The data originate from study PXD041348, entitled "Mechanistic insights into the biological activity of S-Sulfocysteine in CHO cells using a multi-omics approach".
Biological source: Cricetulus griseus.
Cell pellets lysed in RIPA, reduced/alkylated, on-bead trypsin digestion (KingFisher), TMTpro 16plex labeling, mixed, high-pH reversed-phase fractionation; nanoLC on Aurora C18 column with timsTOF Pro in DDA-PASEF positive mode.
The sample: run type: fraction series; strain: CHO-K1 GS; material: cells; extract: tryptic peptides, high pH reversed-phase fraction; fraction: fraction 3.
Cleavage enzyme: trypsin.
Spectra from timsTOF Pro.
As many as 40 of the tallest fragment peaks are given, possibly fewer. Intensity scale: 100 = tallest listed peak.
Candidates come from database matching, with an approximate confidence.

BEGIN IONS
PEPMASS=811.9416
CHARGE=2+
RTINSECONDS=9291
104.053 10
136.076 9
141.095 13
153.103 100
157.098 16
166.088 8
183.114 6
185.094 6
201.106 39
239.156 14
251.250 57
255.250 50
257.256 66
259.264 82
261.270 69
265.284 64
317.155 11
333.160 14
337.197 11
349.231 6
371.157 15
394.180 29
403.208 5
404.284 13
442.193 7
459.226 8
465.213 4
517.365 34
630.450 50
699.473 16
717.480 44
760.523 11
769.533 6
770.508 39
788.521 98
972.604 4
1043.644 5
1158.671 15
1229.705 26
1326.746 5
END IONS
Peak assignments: 166.088 y1 +F, 394.180 y3 +PM, 465.213 y4 +A, 404.284 b1 +(tmtpro)-V, 517.365 b2 +I, 630.450 b3 +I, 717.480 b4 +S, 788.521 b5 +A, 972.604 b7 +PS, 1043.644 b8 +A, 1158.671 b9 +D, 1229.705 b10 +A, 1326.746 b11 +P, 699.473 b4-H2O, 770.508 b5-H2O, 760.523 a5, 371.157 internal-PSAD, 442.193 internal-PSADA, 104.053 immonium M
Peptide: (tmtpro)-VIISAPSADAPMF
Confidence: moderate, 70%
Not ruled out: (tmtpro)-VILSAPSADAPMF (very weak, 25%)
The I/L forms fit the peaks equally well.
Observed mass: 1621.869 Da